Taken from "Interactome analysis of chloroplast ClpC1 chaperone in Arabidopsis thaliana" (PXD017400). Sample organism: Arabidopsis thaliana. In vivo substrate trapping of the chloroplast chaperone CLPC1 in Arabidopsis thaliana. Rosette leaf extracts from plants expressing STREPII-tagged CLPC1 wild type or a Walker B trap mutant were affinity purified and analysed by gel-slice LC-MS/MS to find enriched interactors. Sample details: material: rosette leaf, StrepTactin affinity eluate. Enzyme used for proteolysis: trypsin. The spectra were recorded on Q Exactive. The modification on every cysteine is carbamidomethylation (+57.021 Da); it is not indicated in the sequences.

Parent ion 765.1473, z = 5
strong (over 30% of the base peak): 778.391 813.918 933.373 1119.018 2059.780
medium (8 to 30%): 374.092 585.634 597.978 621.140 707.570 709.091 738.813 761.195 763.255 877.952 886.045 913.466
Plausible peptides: {"IKEKLPGHHDQSGQAQAMGGMGSGYDAGGYGGEHHEK": "tentative"}
Ions assigned:
* 933.373 = y19²⁺
* 813.918 = b15²⁺
* 778.391 = b14²⁺
* 877.952 = b16²⁺
* 913.466 = b17²⁺
* 738.813 = y14²⁺
* 585.634 = b16³⁺